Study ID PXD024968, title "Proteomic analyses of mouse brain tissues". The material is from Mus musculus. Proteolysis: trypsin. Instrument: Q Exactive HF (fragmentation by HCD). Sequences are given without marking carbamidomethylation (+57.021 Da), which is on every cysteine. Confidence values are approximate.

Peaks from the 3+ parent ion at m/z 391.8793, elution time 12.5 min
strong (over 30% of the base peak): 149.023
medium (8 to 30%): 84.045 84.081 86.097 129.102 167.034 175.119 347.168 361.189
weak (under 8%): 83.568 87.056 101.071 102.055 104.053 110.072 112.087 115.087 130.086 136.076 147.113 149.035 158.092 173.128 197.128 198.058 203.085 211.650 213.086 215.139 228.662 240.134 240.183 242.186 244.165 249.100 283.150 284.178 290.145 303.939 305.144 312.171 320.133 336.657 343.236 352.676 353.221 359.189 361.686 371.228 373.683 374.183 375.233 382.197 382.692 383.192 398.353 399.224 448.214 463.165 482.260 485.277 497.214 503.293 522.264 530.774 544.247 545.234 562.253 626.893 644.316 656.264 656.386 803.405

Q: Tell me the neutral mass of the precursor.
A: Neutral mass = 3 × (m/z − 1.00728) = 1172.616 Da.

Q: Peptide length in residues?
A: Residue count: 10.

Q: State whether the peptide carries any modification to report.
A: Nope.

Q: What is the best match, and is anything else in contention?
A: IKEIQNTGDR
ID confidence: 99%

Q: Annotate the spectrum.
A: 84.05 = immonium E-H2O; 84.08 = immonium K-NH3; 86.10 = immonium L/I; 87.06 = immonium N; 101.07 = immonium Q; 102.06 = immonium E; 112.09 = immonium R-NH3; 158.09 = y1-NH3+; 175.12 = y1+; 242.19 = b2+; 290.15 = y2+; 336.66 = y6-H2O++; 343.24 = a3+; 347.17 = y3+; 353.22 = b3-H2O+; 371.23 = b3+; 448.21 = y4+; 522.26 = y9-NH3++; 530.77 = y9++; 544.25 = y5-H2O+; 545.23 = y5-NH3+; 562.25 = y5+; 803.41 = y7+

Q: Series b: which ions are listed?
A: b2 and b3.

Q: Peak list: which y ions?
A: y1, y2, y3, y4, y5, y7 and y9.

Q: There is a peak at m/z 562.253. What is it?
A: m/z 562.253, ion y5+, the last 5 residues (NTGDR), charge 1+.

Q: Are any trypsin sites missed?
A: 1, namely after K2.